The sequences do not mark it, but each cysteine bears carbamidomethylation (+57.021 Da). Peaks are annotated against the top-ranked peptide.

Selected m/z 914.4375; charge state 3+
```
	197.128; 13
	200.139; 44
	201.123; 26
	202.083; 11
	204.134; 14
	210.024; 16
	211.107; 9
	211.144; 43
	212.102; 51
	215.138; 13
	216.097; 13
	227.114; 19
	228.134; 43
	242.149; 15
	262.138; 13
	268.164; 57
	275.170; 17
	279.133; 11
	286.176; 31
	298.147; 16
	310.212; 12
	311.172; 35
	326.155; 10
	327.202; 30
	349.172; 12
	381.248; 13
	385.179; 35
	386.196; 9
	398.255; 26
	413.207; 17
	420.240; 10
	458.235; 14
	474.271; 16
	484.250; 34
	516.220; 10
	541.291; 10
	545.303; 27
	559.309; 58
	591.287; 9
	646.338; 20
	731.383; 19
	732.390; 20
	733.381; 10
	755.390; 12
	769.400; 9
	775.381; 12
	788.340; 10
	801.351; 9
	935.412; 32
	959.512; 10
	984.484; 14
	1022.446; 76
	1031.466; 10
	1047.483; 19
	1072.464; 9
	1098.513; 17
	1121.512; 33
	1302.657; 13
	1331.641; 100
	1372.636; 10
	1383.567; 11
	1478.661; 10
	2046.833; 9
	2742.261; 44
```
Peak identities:
* 262.14 = y2 +DK
* 349.17 = y3 +S
* 559.31 = y5 +PL
* 646.34 = y6 +S
* 775.38 = y7 +E
* 935.41 = y8 +C
* 1022.45 = y9 +S
* 1121.51 = y10 +V
* 1331.64 = y12 +PL
* 201.12 = b2 +TV
* 541.29 = y5-H2O
* 788.34 = b8-H2O
* 310.21 = int(PLV)
* 311.17 = int(PNV)
* 458.24 = int(FPNV)
Top hit: TVSSESQSFPNVFPLVSCESPLSDK (confidence 90%)
Calculated monoisotopic mass: 2740.2902 Da; Mass error: +0.2 ppm; Cleavages seen: 10 of 24; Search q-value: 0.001; Observed mass: 2740.291 Da; Order not fixed by the main ion series: T1-V2, S3-F13, P14-L15, P21-L22, D24-K25

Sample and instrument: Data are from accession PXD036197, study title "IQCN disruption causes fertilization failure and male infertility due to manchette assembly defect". organism=Mus musculus. Recorded for this sample: strain: C57BL/6J; material: testis; time: 8 weeks of age; extract: calmodulin immunoprecipitation eluate. Proteins were digested with trypsin. Spectra from Q Exactive HF. Fragment m/z values are singly charged equivalents where a charge could be assigned, and as recorded otherwise.